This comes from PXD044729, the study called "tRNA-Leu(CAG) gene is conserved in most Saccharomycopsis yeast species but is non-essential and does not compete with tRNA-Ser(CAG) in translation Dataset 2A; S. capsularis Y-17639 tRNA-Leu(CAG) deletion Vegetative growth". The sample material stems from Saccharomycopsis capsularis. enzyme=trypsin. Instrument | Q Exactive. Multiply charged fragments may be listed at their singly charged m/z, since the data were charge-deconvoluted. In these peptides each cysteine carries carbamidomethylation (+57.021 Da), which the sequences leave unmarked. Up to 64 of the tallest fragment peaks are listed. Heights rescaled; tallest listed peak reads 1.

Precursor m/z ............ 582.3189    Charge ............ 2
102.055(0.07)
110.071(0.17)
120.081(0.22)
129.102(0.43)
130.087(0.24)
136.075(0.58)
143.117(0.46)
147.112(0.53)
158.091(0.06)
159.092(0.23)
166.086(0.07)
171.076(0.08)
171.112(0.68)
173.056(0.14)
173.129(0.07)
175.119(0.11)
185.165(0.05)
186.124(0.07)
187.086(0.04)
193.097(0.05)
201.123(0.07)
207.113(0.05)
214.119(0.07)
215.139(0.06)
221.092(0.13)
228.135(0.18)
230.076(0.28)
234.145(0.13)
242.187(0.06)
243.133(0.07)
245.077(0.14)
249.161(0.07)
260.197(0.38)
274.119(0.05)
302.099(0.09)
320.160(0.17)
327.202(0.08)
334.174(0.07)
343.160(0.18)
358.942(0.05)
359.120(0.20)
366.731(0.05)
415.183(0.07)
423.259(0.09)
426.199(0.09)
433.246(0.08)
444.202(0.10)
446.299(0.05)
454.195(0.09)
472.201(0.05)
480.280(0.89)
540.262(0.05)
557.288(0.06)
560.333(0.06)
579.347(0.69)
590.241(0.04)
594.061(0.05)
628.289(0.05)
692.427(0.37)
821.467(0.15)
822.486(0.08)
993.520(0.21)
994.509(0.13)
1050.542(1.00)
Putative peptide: LGGDEIVGYLK (prob. 99%)
Elemental formula: C53H86N12O17
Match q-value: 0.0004
What each peak is:
102.055(0.07) immonium E
110.071(0.17) unknown
120.081(0.22) unknown
129.102(0.43) y1-H2O
130.087(0.24) y1-NH3
136.075(0.58) immonium Y
143.117(0.46) a2
147.112(0.53) y1
158.091(0.06) unknown
159.092(0.23) unknown
166.086(0.07) unknown
171.076(0.08) unknown
171.112(0.68) b2
173.056(0.14) internal GD
173.129(0.07) unknown
175.119(0.11) unknown
185.165(0.05) unknown
186.124(0.07) unknown
187.086(0.04) unknown
193.097(0.05) internal GY-CO
201.123(0.07) unknown
207.113(0.05) unknown
214.119(0.07) unknown
215.139(0.06) internal EI-CO
221.092(0.13) internal GY
228.135(0.18) b3
230.076(0.28) internal GGD
234.145(0.13) unknown
242.187(0.06) y2-H2O
243.133(0.07) internal EI
245.077(0.14) internal DE
249.161(0.07) unknown
260.197(0.38) y2
274.119(0.05) unknown
302.099(0.09) internal GDE
320.160(0.17) internal VGY
327.202(0.08) unknown
334.174(0.07) internal GYL
343.160(0.18) b4
358.942(0.05) unknown
359.120(0.20) internal GGDE
366.731(0.05) unknown
415.183(0.07) internal GDEI
423.259(0.09) y3
426.199(0.09) unknown
433.246(0.08) internal IVGY
444.202(0.10) unknown
446.299(0.05) unknown
454.195(0.09) b5-H2O
472.201(0.05) b5
480.280(0.89) y4
540.262(0.05) unknown
557.288(0.06) unknown
560.333(0.06) unknown
579.347(0.69) y5
590.241(0.04) unknown
594.061(0.05) unknown
628.289(0.05) unknown
692.427(0.37) y6
821.467(0.15) y7
822.486(0.08) unknown
993.520(0.21) y9
994.509(0.13) unknown
1050.542(1.00) y10